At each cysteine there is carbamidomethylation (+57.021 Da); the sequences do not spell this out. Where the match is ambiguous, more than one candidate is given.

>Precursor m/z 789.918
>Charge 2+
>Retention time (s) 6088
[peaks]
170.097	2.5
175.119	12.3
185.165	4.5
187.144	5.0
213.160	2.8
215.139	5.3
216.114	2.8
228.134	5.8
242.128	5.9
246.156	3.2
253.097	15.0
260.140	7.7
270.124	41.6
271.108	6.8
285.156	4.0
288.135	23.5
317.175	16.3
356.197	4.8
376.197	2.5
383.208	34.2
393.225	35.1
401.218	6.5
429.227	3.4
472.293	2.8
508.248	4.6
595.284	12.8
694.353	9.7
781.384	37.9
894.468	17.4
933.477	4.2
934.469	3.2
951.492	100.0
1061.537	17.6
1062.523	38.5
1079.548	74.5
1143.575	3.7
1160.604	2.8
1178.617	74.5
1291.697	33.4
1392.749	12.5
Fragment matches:
175.119,y1
246.156,y2
393.225,y3
508.248,y4
595.284,y5
694.353,y6
781.384,y7
894.468,y8
951.492,y9
1079.548,y10
1178.617,y11
1291.697,y12
1392.749,y13
288.135,b2
401.218,b3
376.197,y3-NH3
933.477,y9-H2O
934.469,y9-NH3
1061.537,y10-H2O
1062.523,y10-NH3
1160.604,y11-H2O
270.124,b2-H2O
383.208,b3-H2O
260.140,a2
185.165,IV-CO internal
187.144,TI-CO internal
213.160,IV internal
215.139,TI internal
228.134,VQ internal
285.156,VQG internal
Best hit: WTIVQGLSVSDFAR (confidence 0.99)
Modified residues: none; Formula: C72H111N19O21; Theoretical neutral mass: 1577.8202 Da; Explained intensity: 91%; Cleavages seen: 13 of 13; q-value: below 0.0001; Source protein: Malate dehydrogenase (g.25385, A0A1B6GDQ8)

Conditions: The digestion used trypsin. Instrument = Orbitrap Fusion Lumos.